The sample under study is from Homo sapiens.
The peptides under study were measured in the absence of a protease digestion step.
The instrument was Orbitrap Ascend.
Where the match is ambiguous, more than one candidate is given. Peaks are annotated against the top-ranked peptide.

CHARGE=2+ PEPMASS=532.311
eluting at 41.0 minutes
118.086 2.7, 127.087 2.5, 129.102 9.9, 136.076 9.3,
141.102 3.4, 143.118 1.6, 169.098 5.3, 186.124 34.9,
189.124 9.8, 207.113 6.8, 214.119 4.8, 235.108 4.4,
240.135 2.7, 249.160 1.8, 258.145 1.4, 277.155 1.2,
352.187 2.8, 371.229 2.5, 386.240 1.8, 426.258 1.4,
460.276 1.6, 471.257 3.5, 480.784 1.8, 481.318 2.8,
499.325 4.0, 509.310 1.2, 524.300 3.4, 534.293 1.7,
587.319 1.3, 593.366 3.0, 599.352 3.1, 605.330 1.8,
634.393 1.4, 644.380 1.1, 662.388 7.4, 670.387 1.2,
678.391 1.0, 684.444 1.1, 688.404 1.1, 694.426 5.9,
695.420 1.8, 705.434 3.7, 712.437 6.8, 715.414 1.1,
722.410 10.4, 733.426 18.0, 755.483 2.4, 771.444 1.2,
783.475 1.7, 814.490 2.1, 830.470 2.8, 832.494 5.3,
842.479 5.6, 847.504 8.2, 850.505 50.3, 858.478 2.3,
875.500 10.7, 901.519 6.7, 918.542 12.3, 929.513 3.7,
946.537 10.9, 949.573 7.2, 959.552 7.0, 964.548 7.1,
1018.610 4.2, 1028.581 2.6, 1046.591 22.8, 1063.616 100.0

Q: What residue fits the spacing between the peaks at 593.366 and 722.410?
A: They sit 129.044 apart, and that matches glutamate (E) (residue mass 129.043).

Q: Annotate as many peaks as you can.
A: 118.09: y1, 189.12: y2, 352.19: y3, 593.37: y5, 722.41: y6, 850.51: y7, 949.57: y8, 214.12: b2, 471.26: b4, 599.35: b5, 712.44: b6, 875.50: b7, 946.54: b8, 832.49: y7-H2O, 694.43: b6-H2O, 858.48: b7-NH3, 929.51: b8-NH3, 186.12: a2, 684.44: a6, 847.50: a7, 918.54: a8, 1063.62: prec, 371.23: internal-EKI, 386.24: internal-KEK, 499.33: internal-KEKI, 534.29: internal-EKIY, 136.08: immonium Y

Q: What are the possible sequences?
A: NVKEKIYAV
Probability: 0.99

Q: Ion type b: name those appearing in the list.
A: b2, b4, b5, b6, b7 and b8.